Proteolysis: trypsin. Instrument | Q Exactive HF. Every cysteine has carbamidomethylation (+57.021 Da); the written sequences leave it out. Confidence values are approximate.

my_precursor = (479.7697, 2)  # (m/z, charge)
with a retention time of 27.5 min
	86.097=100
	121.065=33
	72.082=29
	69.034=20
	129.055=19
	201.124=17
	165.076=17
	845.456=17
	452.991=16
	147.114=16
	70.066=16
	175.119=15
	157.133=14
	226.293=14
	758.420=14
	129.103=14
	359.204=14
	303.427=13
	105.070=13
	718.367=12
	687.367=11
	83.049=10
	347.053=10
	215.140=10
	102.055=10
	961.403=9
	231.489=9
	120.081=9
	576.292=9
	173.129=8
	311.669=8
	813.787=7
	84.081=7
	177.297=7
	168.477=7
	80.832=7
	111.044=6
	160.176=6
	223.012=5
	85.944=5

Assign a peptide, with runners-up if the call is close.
{"ISASQIPSR": 0.98}

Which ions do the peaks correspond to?
immonium L/I = 86.097 | b2 = 201.124 | y8 = 845.456 | immonium P = 70.066 | y1 = 175.119 | y7 = 758.420 | y3 = 359.204 | y6 = 687.367 | a2 = 173.129

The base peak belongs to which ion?
m/z 86.097 corresponds to immonium L/I, i.e. the immonium ion of leucine or isoleucine.

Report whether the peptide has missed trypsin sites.
No missed cleavages.

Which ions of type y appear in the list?
y1, y3, y6, y7 and y8.